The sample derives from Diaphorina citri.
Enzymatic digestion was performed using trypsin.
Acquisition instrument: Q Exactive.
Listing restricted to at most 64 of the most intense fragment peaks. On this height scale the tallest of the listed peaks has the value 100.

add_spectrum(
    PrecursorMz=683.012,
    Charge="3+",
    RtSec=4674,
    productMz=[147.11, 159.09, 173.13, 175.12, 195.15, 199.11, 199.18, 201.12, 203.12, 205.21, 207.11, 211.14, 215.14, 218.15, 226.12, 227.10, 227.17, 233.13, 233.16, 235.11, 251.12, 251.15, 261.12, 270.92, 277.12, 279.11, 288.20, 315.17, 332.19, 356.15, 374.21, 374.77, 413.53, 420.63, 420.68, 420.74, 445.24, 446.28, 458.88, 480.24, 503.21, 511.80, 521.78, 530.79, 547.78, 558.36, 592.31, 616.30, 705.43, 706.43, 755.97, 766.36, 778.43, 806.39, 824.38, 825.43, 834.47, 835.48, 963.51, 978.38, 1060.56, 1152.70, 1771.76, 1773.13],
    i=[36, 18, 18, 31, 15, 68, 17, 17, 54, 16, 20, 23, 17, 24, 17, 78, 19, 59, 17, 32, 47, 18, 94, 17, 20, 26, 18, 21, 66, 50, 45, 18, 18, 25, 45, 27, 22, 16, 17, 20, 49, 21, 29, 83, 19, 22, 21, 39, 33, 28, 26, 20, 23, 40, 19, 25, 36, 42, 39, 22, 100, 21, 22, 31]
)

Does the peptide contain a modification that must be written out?
Nope.

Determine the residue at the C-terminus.
It is lysine (K).

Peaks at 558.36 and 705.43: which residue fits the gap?
The step is 147.07; phenylalanine (F) has residue mass 147.07 and matches it.

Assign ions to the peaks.
147.11 y1 +K
218.15 y2 +A
332.19 y3 +N
558.36 y5 +LI
705.43 y6 +F
834.47 y7 +E
963.51 y8 +E
1060.56 y9 +P
530.79 y9²⁺
279.11 b2 +FM
201.12 y2-NH3
315.17 y3-NH3
521.78 y9-H2O²⁺
825.43 y14-H2O²⁺
806.39 b7-H2O
251.12 a2
356.15 internal PEE
374.21 internal PYI
445.24 internal PYIA
503.21 internal PEEF
616.30 internal PEEFL

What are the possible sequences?
FMTPYIAYPEEFLINAK
Conf.: high, 99%